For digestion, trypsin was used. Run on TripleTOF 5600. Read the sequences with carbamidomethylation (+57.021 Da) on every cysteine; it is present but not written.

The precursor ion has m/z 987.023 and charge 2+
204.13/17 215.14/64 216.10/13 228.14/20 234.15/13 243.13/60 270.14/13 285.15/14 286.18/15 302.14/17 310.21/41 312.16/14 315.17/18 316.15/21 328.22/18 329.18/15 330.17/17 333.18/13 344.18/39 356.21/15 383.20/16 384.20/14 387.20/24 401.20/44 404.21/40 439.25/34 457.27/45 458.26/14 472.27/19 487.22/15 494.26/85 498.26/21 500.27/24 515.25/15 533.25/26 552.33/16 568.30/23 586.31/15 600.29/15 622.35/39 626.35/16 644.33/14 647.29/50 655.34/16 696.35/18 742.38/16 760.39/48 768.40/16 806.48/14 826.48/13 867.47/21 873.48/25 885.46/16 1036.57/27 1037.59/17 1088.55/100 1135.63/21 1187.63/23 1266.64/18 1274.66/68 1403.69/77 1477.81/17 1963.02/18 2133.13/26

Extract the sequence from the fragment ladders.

A precursor at m/z 987.023 with charge 2+ means a neutral mass of 1972.031 Da.

y series, reading in from the C-terminus, initial value water plus a proton (19.018):
y2 204.13: +185.11 = maybe G + K; order not shown
y3 333.18: +129.05 = E
y4 404.21: +71.03 = A
y5 533.25: +129.04 = E
y6 647.29: +114.04 = N
y7 760.39: +113.10 = L/I
y8 873.48: +113.09 = L/I
y? 1088.55: +215.07 = a stretch of undetermined residues
y? 1187.63: +99.08 = V
y? 1274.66: +87.03 = S
y? 1403.69: +129.03 = E
From the last y ion to the intact peptide (MH+): 569.35 = a stretch of undetermined residues

b ladder as read from the N-terminus, with a proton (1.007) as the base:
b2 215.14: +214.13 = maybe L/I + T; order not shown
b3 328.22: +113.08 = L/I
b4 457.27: +129.05 = E

The complement of y 1403.69 lies 113.09 from b 457.27: L/I

Putting the steps together: [214.13]LELESV[215.07]LLNEAE[185.11]. This is not a full sequence. Each L may be isoleucine.

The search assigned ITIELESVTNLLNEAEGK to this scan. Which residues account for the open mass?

The gap of 214.13 is IT, calculated 214.132.
The gap of 215.07 is TN, calculated 215.091.
The gap of 185.11 is GK, calculated 185.116.
Whole peptide: calculated 1972.036 Da, measured 1972.031.

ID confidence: 99%
Peak identities: {"204.13": "y2", "333.18": "y3", "404.21": "y4", "533.25": "y5", "647.29": "y6", "760.39": "y7", "873.48": "y8", "494.26": "y9++", "1088.55": "y10", "1187.63": "y11", "1274.66": "y12", "1403.69": "y13", "215.14": "b2", "328.22": "b3", "457.27": "b4", "315.17": "y3-H2O", "316.15": "y3-NH3", "515.25": "y5-H2O", "742.38": "y7-H2O", "310.21": "b3-H2O", "439.25": "b4-H2O", "552.33": "b5-H2O", "768.40": "b7-H2O", "867.47": "b8-H2O", "216.10": "internal TN", "228.14": "internal NL", "243.13": "internal IE", "330.17": "internal LES", "344.18": "internal TIE"}